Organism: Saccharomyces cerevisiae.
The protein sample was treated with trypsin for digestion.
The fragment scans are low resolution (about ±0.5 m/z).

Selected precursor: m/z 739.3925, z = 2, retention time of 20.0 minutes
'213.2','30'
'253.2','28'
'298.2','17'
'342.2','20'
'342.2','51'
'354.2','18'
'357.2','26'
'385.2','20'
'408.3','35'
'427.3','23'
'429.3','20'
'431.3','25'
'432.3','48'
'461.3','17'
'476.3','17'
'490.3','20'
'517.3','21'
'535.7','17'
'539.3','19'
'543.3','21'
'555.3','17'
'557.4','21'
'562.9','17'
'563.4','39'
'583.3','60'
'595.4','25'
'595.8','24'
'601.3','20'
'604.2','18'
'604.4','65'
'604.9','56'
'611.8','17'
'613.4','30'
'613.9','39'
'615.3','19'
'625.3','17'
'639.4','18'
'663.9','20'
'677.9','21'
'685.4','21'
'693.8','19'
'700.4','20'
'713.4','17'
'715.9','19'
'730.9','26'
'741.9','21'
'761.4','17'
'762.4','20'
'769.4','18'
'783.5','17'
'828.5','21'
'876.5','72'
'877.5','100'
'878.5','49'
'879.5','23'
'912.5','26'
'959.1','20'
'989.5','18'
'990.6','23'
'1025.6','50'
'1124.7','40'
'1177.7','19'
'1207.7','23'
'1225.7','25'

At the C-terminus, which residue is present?
Serine, written S.

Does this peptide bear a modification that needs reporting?
Negative.

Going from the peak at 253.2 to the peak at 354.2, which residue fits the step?
The peaks are 101.0 apart, matching threonine (T) with residue mass 101.0.

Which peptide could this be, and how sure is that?
LDISKPEEIVTFS 99%

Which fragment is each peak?
253.2 is y2, 342.2 is b3, 354.2 is y3, 429.3 is b4, 539.3 is b5-H2O, 557.4 is b5, 613.4 is b11²⁺, 783.5 is b7, 912.5 is b8, 1025.6 is b9, 1124.7 is b10, 1207.7 is b11-H2O, 1225.7 is b11

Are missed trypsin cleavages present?
No.

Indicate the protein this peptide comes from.
NADPH-dependent 1-acyldihydroxyacetone phosphate reductase (AYR1, P40471), residues 63 to 75.